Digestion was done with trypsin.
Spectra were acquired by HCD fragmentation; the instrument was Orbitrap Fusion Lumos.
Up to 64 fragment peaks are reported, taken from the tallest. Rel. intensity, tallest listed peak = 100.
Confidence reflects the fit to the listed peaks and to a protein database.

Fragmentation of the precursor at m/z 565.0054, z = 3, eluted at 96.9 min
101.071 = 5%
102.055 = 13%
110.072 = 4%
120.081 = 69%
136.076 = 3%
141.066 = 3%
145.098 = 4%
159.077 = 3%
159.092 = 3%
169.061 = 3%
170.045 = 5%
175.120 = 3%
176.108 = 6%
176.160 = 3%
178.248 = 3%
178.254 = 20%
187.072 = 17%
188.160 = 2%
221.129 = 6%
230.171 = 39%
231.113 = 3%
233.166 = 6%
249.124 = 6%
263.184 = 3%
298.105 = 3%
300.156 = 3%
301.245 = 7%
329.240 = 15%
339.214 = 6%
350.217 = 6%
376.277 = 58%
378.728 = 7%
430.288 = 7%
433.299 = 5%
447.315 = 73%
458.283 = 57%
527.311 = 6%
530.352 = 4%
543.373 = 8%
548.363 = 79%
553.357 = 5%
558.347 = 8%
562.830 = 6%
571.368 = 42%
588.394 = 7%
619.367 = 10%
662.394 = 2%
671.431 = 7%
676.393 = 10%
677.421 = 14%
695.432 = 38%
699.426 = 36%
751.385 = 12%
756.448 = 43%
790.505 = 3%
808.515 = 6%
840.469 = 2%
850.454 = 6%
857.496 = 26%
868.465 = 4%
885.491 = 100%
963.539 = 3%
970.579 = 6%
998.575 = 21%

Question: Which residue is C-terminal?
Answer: Lysine, K.

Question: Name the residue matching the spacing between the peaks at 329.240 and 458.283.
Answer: The match is glutamate (E): gap 129.043, residue mass 129.043.

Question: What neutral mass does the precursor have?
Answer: Mass (neutral) 1691.994 Da, computed as (m/z − 1.00728) × 3.

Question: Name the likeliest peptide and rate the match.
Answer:
- [TMT6plex]-VEIQGELFTAK[TMT6plex]	secure

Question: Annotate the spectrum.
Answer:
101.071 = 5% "Imm-Q"
102.055 = 13% "Imm-E"
110.072 = 4% "?"
120.081 = 69% "Imm-F"
136.076 = 3% "?"
141.066 = 3% "?"
145.098 = 4% "?"
159.077 = 3% "int GE-28"
159.092 = 3% "?"
169.061 = 3% "int GE-18"
170.045 = 5% "?"
175.120 = 3% "?"
176.108 = 6% "?"
176.160 = 3% "?"
178.248 = 3% "?"
178.254 = 20% "?"
187.072 = 17% "int GE"
188.160 = 2% "?"
221.129 = 6% "int FT-28"
230.171 = 39% "intact tag"
231.113 = 3% "int FT-18"
233.166 = 6% "?"
249.124 = 6% "int FT"
263.184 = 3% "?"
298.105 = 3% "?"
300.156 = 3% "int GEL"
301.245 = 7% "a1"
329.240 = 15% "b1"
339.214 = 6% "y4-18^2+"
350.217 = 6% "?"
376.277 = 58% "y1"
378.728 = 7% "?"
430.288 = 7% "a2"
433.299 = 5% "?"
447.315 = 73% "y2"
458.283 = 57% "b2"
527.311 = 6% "?"
530.352 = 4% "y3-18"
543.373 = 8% "a3"
548.363 = 79% "y3"
553.357 = 5% "b3-18"
558.347 = 8% "?"
562.830 = 6% "?"
571.368 = 42% "b3"
588.394 = 7% "?"
619.367 = 10% "?"
662.394 = 2% "?"
671.431 = 7% "a4"
676.393 = 10% "?"
677.421 = 14% "y4-18"
695.432 = 38% "y4"
699.426 = 36% "b4"
751.385 = 12% "?"
756.448 = 43% "b5"
790.505 = 3% "y5-18"
808.515 = 6% "y5"
840.469 = 2% "?"
850.454 = 6% "?"
857.496 = 26% "a6"
868.465 = 4% "b6-17"
885.491 = 100% "b6"
963.539 = 3% "?"
970.579 = 6% "a7"
998.575 = 21% "b7"

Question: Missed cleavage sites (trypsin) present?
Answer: No, none.

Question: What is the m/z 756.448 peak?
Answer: m/z 756.448 = b5; the first 5 residues (VEIQG), charge 1+.

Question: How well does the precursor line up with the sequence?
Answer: The m/z should be 565.0027 in theory, so the error is +4.7 ppm.

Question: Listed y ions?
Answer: y1, y2, y3, y4 and y5.